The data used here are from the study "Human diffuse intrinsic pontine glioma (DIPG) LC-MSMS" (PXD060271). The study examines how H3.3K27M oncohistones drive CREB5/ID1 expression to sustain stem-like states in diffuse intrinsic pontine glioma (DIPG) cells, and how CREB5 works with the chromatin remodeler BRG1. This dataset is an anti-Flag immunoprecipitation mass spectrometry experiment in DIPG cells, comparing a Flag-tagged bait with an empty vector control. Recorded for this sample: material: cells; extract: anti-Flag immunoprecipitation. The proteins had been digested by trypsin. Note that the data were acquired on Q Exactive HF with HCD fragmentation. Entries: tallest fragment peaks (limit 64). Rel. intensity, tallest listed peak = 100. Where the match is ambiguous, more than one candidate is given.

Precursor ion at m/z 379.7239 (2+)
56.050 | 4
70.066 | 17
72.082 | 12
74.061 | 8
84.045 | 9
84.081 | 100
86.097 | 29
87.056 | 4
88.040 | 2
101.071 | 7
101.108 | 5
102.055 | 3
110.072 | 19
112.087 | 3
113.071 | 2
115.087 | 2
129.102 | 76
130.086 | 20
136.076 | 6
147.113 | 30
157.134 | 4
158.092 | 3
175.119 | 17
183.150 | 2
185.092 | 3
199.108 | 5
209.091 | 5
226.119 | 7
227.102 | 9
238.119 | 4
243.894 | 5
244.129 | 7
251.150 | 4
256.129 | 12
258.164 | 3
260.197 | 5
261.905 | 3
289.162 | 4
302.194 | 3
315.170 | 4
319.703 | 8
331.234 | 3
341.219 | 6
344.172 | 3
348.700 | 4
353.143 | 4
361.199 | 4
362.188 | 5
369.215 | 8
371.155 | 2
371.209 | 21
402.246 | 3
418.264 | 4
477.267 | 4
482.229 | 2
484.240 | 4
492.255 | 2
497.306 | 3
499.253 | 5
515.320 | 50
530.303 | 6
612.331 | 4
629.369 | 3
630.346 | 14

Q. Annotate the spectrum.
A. 147.113 -> y1+, 260.197 -> y2+, 331.234 -> y3+, 418.264 -> y4+, 515.320 -> y5+, 258.164 -> y5++, 630.346 -> y6+, 244.129 -> b2+, 499.253 -> b5+, 612.331 -> b6+, 129.102 -> y1-H2O+, 130.086 -> y1-NH3+, 497.306 -> y5-H2O+, 226.119 -> b2-H2O+, 227.102 -> b2-NH3+, 482.229 -> b5-NH3+, 101.108 -> a1+, 371.209 -> parent-NH3++, 238.119 -> internal PSA-H2O, 256.129 -> internal PSA, 369.215 -> internal PSAL, 371.155 -> internal DPSA, 70.066 -> imm. P, 84.081 -> imm. K-NH3, 86.097 -> imm. L/I, 88.040 -> imm. D

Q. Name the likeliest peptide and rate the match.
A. KDPSALK (prob. 0.99)

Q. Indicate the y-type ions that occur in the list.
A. y1, y2, y3, y4, y5 and y6.

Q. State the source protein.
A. rRNA-processing protein FCF1 homolog (FCF1, Q9Y324), residues 38 to 44.

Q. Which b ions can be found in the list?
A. b2, b5 and b6.